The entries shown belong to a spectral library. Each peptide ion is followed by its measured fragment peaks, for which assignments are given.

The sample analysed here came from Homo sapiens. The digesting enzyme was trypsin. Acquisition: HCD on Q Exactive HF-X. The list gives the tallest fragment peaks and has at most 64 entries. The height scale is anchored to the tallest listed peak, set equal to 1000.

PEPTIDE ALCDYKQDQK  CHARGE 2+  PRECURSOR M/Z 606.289
84.081 ... 148 "Imm-K-NH3"
86.097 ... 389 "Imm-L/I"
88.088 ... 45
101.072 ... 67 "Imm-Q"
104.766 ... 34
110.072 ... 38
112.087 ... 88
115.279 ... 37
119.224 ... 32
127.083 ... 34
129.102 ... 445 "y1-H2O"
129.113 ... 43
130.065 ... 157
130.087 ... 51 "y1-NH3"
136.076 ... 105 "Imm-Y"
140.606 ... 35
147.113 ... 194 "y1"
157.119 ... 49
157.134 ... 1000 "a2"
159.092 ... 53
175.118 ... 117
175.946 ... 32
185.128 ... 457 "b2"
198.258 ... 38
217.100 ... 32 "internal LC"
220.981 ... 106
257.161 ... 153 "y2-H2O"
258.144 ... 216 "y2-NH3"
258.920 ... 42
275.170 ... 184 "y2"
288.136 ... 53 "b3"
352.361 ... 37
353.008 ... 38
372.188 ... 46 "y3-H2O"
390.196 ... 49 "y3"
403.165 ... 40 "b4"
405.210 ... 84 "y6(2+)"
419.207 ... 32
458.111 ... 381
484.674 ... 76
500.244 ... 28 "y4-H2O"
508.403 ... 38
514.229 ... 138 "y8(2+)"
518.255 ... 76 "y4"
524.260 ... 62
526.173 ... 41
533.790 ... 31
535.249 ... 32 "internal DYKQ"
544.183 ... 50
562.244 ... 53
570.770 ... 49 "y9(2+)"
589.278 ... 28
626.427 ... 32
627.519 ... 27
646.348 ... 77 "y5"
753.282 ... 57
792.770 ... 32
793.053 ... 36
809.406 ... 85 "y6"
924.434 ... 79 "y7"
937.401 ... 104 "b8"
1010.416 ... 41 "y8-NH3"
1027.449 ... 268 "y8"
1037.490 ... 32
Match confidence: confident

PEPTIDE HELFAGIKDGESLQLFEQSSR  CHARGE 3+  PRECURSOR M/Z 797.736
173.093 ... 151
173.129 ... 193 "internal SL-CO"
175.119 ... 551 "y1"
183.113 ... 125 "internal SL-H2O"
201.123 ... 227 "internal SL"
203.102 ... 369
221.129 ... 280
221.489 ... 224
226.118 ... 333
230.150 ... 193
239.114 ... 320 "a2"
249.098 ... 204 "b2-H2O"
249.160 ... 298
267.109 ... 1000 "b2"
300.116 ... 129
316.130 ... 136
362.184 ... 226 "b3-H2O"
380.194 ... 227 "b3"
434.184 ... 287
477.242 ... 313 "y4"
484.216 ... 206
485.284 ... 175
499.263 ... 132 "a4"
506.266 ... 216 "b9(2+)"
507.445 ... 129
527.266 ... 167 "b4"
598.302 ... 175 "b5"
599.293 ... 133 "b11(2+)"
606.289 ... 350 "y5"
655.319 ... 303 "b6"
689.376 ... 123
740.406 ... 144 "a7"
753.356 ... 877 "y6"
763.372 ... 160 "b14(2+)"
768.404 ... 449 "b7"
776.404 ... 313
777.391 ... 127
788.894 ... 643
791.727 ... 203 "p-H2O(3+)"
792.387 ... 269
812.401 ... 202 "y14(2+)"
854.926 ... 151
866.437 ... 705 "y7"
867.428 ... 184
871.182 ... 129
871.430 ... 280
952.925 ... 142
966.440 ... 242
974.443 ... 167
977.469 ... 153 "y8-NH3"
987.481 ... 129
988.460 ... 128
994.494 ... 622 "y8"
1006.499 ... 293 "y18(2+)"
1007.013 ... 198
1011.519 ... 140 "b9"
1063.049 ... 464 "y19(2+)"
1094.554 ... 135
1107.578 ... 180 "y9"
1127.562 ... 228 "y20(2+)"
1194.617 ... 230 "y10"
1346.557 ... 133
1412.310 ... 133
1495.708 ... 188 "y13"
Match confidence: confident

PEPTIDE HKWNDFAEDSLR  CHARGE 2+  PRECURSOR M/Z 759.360
110.072 ... 1000 "Imm-H"
110.080 ... 37
120.080 ... 34 "Imm-F"
129.102 ... 756
130.085 ... 50
136.076 ... 449
138.064 ... 72
147.112 ... 94
157.133 ... 345
159.090 ... 31 "Imm-W"
161.091 ... 31
169.097 ... 77
175.119 ... 161 "y1"
185.128 ... 198
220.715 ... 62
231.122 ... 30
234.145 ... 87
248.150 ... 221 "b2-H2O"
266.160 ... 511 "b2"
279.097 ... 74
305.167 ... 45
350.132 ... 33
375.234 ... 204 "y3"
434.221 ... 53
452.239 ... 76 "b3"
463.211 ... 34
490.251 ... 54
491.271 ... 35
528.758 ... 40
592.318 ... 67
616.282 ... 33
624.788 ... 29
625.300 ... 100
653.809 ... 51
667.812 ... 117
681.295 ... 55
682.310 ... 52 "y11-NH3(2+)"
690.330 ... 38
690.830 ... 204 "y11(2+)"
710.352 ... 54
721.355 ... 58
741.829 ... 35
750.354 ... 128 "p-H2O(2+)"
750.856 ... 131 "p-H2O(2+)+i"
751.330 ... 61
837.408 ... 181 "y7"
838.396 ... 43
884.438 ... 85
952.410 ... 64
985.480 ... 125
993.437 ... 45
1056.523 ... 90
1066.479 ... 203 "y9"
1143.466 ... 31
1153.506 ... 29
1171.541 ... 134
1172.520 ... 44
1235.505 ... 37
1248.559 ... 30
1249.550 ... 57
1252.555 ... 708 "y10"
1254.533 ... 60
1334.612 ... 97
1380.607 ... 72
Match confidence: confident